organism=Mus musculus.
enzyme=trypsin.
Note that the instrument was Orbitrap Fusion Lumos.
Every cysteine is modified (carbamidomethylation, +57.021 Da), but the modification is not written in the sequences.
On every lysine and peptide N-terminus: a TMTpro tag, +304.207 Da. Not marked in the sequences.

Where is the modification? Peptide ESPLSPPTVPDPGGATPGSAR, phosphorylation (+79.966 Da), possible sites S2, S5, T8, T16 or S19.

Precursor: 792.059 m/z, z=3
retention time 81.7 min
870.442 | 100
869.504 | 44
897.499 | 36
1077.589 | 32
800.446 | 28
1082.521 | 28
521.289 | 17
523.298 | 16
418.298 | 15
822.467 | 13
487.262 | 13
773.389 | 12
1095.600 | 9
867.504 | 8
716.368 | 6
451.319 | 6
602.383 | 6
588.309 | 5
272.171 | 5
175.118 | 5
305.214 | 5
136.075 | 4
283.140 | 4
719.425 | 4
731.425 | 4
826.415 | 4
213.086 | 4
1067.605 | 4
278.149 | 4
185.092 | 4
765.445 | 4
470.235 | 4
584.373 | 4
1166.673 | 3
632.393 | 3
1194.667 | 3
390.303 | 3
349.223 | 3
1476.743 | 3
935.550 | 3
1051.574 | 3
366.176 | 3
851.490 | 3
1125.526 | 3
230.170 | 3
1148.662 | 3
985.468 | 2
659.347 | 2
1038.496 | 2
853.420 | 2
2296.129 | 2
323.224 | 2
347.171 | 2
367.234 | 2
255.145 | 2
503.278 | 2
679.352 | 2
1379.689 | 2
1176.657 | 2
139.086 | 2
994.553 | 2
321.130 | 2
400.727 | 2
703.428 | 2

Site = S5; peptide = ESPLS[+79.9663]PPTVPDPGGATPGSAR. What is seen for b2 at 521.289 and b4 at 731.425 fits S5 and does not fit S2. Putting the modification on S5 matches y15 at 1379.689 and y16 at 1476.743; putting it on T8 does not. y8 at 716.368, y10 at 870.442 and y12 at 1082.521 can be matched with the modification on S5, but not with it on T16.

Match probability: 0.99
Annotated peaks:
* 870.442 = y10
* 897.499 = b6-H3PO4
* 800.446 = b5-H3PO4
* 1082.521 = y12
* 521.289 = b2
* 487.262 = y5
* 773.389 = y9
* 1095.600 = b8-H3PO4
* 716.368 = y8
* 588.309 = y6
* 175.118 = y1
* 305.214 = whole tag
* 283.140 = internal PGGA
* 731.425 = b4
* 213.086 = internal PD
* 185.092 = internal SP
* 470.235 = y5-NH3
* 1194.667 = b9-H3PO4
* 1476.743 = y16
* 985.468 = y11
* 659.347 = y7
* 853.420 = y10-NH3
* 503.278 = b2-H2O
* 1379.689 = y15
* 994.553 = b7-H3PO4
* 703.428 = a4